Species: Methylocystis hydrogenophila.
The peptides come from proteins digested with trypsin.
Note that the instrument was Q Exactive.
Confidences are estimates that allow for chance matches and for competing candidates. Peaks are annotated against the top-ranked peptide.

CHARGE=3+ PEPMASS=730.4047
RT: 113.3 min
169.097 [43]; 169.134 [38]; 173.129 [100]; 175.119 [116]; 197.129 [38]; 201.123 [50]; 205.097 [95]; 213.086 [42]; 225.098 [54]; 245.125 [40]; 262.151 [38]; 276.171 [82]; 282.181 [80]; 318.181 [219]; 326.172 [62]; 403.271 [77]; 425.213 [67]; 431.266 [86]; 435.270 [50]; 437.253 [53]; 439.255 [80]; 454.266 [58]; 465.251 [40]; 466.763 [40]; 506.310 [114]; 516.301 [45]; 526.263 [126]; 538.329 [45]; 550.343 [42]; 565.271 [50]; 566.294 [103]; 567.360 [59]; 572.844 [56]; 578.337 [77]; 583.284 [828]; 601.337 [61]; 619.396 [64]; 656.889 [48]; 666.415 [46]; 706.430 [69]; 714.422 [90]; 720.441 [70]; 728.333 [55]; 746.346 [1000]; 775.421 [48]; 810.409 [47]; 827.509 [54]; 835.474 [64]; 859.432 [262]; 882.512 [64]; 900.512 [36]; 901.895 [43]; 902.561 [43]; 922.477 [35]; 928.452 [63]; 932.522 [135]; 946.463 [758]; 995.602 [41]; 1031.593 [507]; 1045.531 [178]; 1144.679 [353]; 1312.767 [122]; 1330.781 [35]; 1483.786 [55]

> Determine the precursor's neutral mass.
Evaluating 3 × (m/z − 1.00728) gives 2188.192 Da.

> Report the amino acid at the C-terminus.
Arginine, i.e. R.

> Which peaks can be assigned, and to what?
y1 +R at 175.12, y2 +S at 262.15, y3 +Y at 425.21, y4 +T at 526.26, y5 +G at 583.28, y6 +Y at 746.35, y7 +L at 859.43, y8 +S at 946.46, y9 +V at 1045.53, y13 at 1483.79, b2 +FG at 205.10, b3 +L at 318.18, b4 +I at 431.27, b5 +F at 578.34, b6 +K at 706.43, b9 +PVE at 1031.59, b9(2+) at 516.30, b10 +I at 1144.68, b10(2+) at 572.84, b12 +VS at 1330.78, y2-NH3 at 245.13, y5-H2O at 565.27, y6-H2O at 728.33, y8-H2O at 928.45, b12-H2O at 1312.77, b12-H2O(2+) at 656.89, a4 at 403.27, a5 at 550.34, int PV-CO at 169.13, int SL-CO at 173.13, int PV at 197.13, int SL at 201.12, int FK at 276.17, int PVE at 326.17, int PVEI at 439.26, int KPVE at 454.27

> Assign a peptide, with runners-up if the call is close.
FGLIFKPVEIVSLYGTYSR, firm, 98%

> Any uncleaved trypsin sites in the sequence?
No.